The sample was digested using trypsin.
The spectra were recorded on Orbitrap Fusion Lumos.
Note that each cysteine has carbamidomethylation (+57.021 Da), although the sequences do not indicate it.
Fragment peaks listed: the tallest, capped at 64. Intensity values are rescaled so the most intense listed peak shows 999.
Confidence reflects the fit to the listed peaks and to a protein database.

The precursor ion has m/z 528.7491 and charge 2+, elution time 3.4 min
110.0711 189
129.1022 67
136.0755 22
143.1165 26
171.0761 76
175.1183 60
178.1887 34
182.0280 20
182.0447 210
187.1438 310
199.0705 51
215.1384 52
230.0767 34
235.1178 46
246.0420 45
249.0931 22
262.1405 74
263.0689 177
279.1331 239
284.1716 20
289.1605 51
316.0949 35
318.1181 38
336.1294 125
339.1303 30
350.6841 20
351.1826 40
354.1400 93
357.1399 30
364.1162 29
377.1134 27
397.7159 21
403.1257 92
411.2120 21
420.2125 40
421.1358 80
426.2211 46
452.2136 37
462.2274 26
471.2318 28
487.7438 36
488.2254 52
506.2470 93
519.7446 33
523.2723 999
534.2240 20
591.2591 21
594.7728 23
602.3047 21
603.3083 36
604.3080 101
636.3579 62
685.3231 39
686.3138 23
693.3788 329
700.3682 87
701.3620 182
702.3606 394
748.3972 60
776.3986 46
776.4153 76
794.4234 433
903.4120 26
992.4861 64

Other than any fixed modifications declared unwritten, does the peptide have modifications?
Yes, list oxidation on M2.

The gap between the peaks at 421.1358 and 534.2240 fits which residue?
The step is 113.0882; leucine or isoleucine (L/I) has residue mass 113.0841 and matches it.

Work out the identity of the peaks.
175.1183 = y1 +R, 289.1605 = y2 +N, 426.2211 = y3 +H, 523.2723 = y4 +P, 262.1405 = y4^2, 636.3579 = y5 +L, 693.3788 = y6 +G, 794.4234 = y7 +T, 397.7159 = y7^2, 471.2318 = y8^2 +M(+15.99), 263.0689 = b2 +DM(+15.99), 364.1162 = b3 +T, 421.1358 = b4 +G, 534.2240 = b5 +L, 506.2470 = y4-NH3, 776.4153 = y7-H2O, 462.2274 = y8-H2O^2, 199.0705 = b2-CH4SO, 357.1399 = b4-CH4SO, 403.1257 = b4-H2O, 519.7446 = parent-H2O^2, 235.1178 = int. PH, 110.0711 = H immonium

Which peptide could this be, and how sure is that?
DM(+15.99)TGLPHNR
Probability: 0.99

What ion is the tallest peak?
Assignment for m/z 523.2723: y4, i.e. the last 4 residues (PHNR), charge 1+.

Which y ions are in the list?
y1, y2, y3, y4, y5, y6, y7 and y8.

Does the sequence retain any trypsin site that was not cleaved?
None were missed.